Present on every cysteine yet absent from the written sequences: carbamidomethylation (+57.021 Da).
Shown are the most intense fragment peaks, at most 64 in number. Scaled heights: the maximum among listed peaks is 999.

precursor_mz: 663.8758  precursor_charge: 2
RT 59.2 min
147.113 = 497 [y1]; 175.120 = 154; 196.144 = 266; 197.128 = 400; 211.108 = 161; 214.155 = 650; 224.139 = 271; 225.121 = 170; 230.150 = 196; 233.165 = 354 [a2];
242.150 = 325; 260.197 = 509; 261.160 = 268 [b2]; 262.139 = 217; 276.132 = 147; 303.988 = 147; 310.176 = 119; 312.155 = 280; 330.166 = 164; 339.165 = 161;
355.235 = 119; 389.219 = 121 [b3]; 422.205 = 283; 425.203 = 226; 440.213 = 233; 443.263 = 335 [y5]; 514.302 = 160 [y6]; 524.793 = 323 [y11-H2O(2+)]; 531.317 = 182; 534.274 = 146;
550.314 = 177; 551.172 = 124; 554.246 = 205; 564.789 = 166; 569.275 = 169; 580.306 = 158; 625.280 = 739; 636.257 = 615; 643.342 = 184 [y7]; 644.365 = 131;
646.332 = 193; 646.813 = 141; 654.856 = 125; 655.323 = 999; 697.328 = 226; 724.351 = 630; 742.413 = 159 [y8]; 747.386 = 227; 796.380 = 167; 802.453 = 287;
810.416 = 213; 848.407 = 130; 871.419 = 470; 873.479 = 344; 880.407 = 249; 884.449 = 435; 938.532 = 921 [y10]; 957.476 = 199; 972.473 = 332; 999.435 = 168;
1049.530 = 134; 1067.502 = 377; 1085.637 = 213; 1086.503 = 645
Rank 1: IFQPVVEAPGAAK (high)
Formula: C62H99N15O17
Monoisotopic mass: 1325.7343 Da
Bond coverage: 7 of 12
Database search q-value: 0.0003
From protein: Death-inducer obliterator 1 (DIDO1, E1BCR2)
Residues whose order the peaks leave open: I1-F2, P4-V5, P9-A12
Likely co-fragmented peptide: QLNTFVAEYDK, charge 2, m/z 664.33; its peaks: b2 242.150, y2 262.139, y3 425.203, y4 554.246, y5 625.280, y6 724.351, y7 871.419, y8 972.473

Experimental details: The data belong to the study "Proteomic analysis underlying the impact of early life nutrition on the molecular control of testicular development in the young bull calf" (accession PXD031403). The sample is from Bos taurus. Holstein bull calves were fed a high or moderate plane of nutrition for the first 12 weeks of life. Testes parenchyma proteomes were compared to see how early life nutrition affects testicular development. Recorded for this sample: material: testes parenchyma. Cleavage enzyme: trypsin. Precursors were fragmented using HCD; instrument: Q Exactive.